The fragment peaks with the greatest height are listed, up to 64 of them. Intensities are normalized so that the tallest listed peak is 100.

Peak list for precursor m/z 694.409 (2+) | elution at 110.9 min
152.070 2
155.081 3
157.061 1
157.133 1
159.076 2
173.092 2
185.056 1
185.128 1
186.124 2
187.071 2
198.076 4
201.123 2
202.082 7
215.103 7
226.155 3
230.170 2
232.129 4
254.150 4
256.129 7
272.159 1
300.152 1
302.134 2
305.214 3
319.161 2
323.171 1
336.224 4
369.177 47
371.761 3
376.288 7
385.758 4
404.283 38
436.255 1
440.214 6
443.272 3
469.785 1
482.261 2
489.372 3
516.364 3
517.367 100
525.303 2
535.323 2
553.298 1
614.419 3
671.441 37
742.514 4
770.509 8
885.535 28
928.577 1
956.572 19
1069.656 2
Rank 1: [TMTpro]-VLPGVDALSNV
Probability: 0.99
Formula: C56[13C]7H107N13[15N]2O19
Calculated monoisotopic mass: 1386.8043 Da
Intensity explained: 87%
Cleavages seen: 9 of 10
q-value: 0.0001
Protein: Phosphoglycerate kinase 1 (Pgk1, P09411)
Location: 407-417
Organism: Mus musculus
Identified fragments: {"155.081": "int PG", "157.133": "int AL-28", "159.076": "int DA-28", "185.128": "int AL", "187.071": "int DA", "201.123": "int LS", "202.082": "int SN", "215.103": "y_2-17", "232.129": "y_2", "254.150": "int PGV", "272.159": "int ALS", "302.134": "y_3-17", "305.214": "tag ion", "319.161": "y_3", "369.177": "int PGVD", "376.288": "a_1", "404.283": "b_1", "440.214": "int PGVDA", "489.372": "a_2", "517.367": "b_2", "553.298": "int PGVDAL", "614.419": "b_3", "671.441": "b_4", "742.514": "a_5", "770.509": "b_5", "885.535": "b_6", "928.577": "a_7", "956.572": "b_7", "1069.656": "b_8"}

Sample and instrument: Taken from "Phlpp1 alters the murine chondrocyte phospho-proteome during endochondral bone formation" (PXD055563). Organism(s): Mus musculus. Experimental condition: material: chondrocytes; extract: total protein (unenriched); fraction: 08. The proteins had been digested by trypsin. The instrument used was Orbitrap Fusion Lumos.